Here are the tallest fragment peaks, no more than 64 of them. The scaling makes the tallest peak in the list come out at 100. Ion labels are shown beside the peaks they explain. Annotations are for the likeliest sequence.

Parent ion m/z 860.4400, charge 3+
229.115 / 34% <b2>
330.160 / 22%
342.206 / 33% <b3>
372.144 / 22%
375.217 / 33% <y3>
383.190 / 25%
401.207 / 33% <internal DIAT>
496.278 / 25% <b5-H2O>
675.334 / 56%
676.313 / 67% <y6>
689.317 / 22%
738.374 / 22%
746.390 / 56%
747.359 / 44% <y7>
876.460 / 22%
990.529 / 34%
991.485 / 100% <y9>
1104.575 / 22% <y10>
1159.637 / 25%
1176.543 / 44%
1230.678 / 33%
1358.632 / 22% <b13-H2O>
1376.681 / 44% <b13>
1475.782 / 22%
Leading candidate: LDIATGETVEFAEVLMIAN(+0.98)GEEVK
Estimated probability: 0.75
Not ruled out: something unlisted (prob. 0.25)
Precursor neutral mass: 2578.298 Da

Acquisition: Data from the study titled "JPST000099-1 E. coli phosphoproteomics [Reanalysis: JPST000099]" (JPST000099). Taxonomy: Escherichia coli. The peptides result from digestion with trypsin. MS used: TripleTOF 5600.